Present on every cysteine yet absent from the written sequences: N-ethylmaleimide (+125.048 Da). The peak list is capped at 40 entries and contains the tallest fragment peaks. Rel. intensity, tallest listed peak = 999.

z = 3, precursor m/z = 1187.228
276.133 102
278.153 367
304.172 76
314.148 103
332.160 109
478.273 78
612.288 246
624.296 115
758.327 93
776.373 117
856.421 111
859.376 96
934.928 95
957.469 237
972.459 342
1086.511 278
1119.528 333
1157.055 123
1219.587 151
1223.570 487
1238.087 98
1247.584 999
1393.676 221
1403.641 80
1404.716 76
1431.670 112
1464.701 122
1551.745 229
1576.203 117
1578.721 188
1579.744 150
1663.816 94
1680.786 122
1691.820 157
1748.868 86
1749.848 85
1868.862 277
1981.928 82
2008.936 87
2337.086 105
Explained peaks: {"y2 +MK": 278.153, "y4 +SI": 478.273, "y7 +TYN": 856.421, "y8 +T": 957.469, "y9 +E": 1086.511, "y10 +H": 1223.570, "y10²⁺": 612.288, "y12 +GI": 1393.676, "y13 +A": 1464.701, "y14 +S": 1551.745, "y14²⁺": 776.373, "y15 +E": 1680.786, "y17 +GM": 1868.862, "y17²⁺": 934.928, "y18 +I": 1981.928, "y21²⁺ +PSF": 1157.055, "b5": 758.327, "b6 +T": 859.376, "b7 +L": 972.459, "b8 +F": 1119.528, "b9 +Q": 1247.584, "b9²⁺": 624.296, "b11 +PS": 1431.670, "b13 +FI": 1691.820, "b16 +GME": 2008.936, "b20": 2337.086, "b27-H2O²⁺": 1576.203, "a9": 1219.587, "a13": 1663.816, "internal FQ": 276.133, "internal PSF-H2O": 314.148, "internal PSF": 332.160}
Peptide candidates:
1. FRCPETLFQPSFIGMESAGIHETTYNSIMK | 99%
Modifications: only the fixed ones
Chemical formula: C159H239N39O48S3
Theoretical neutral mass: 3558.6622 Da
Explained intensity: 88%
Bond coverage: 18 of 29
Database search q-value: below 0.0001
Neutral mass: 3558.662 Da

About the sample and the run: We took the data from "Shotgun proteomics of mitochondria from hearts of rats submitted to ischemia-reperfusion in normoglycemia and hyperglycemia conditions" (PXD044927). Species sampled: Rattus norvegicus. The sample: material: cardiac mitochondria; treatment: ex vivo ischemia-reperfusion; medium: hyperglycemic Krebs-Henseleit buffer. Proteolytic enzyme: trypsin. Acquisition instrument: Q Exactive HF.